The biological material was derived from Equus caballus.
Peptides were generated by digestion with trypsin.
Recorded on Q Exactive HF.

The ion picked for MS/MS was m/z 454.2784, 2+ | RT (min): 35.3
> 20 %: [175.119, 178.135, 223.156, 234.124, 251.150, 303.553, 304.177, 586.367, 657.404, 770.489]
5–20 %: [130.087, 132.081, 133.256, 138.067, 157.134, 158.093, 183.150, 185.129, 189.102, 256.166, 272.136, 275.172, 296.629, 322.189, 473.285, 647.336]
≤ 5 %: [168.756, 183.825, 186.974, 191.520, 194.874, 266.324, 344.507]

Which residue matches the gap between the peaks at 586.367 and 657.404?
The spacing of 71.037 matches alanine (A), whose residue mass is 71.037.

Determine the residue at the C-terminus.
R, arginine.

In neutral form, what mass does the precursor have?
The expression (m/z − 1.00728) × 2 evaluates to 906.542 Da.

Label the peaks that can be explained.
175.119 is y1 +R, 586.367 is y5, 657.404 is y6 +A, 770.489 is y7 +L, 251.150 is b2 +HL, 322.189 is b3 +A, 158.093 is y1-NH3, 304.177 is b3-H2O, 223.156 is a2, 157.134 is int LA-CO, 185.129 is int LA

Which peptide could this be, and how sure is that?
  HLAQGLIR (0.95)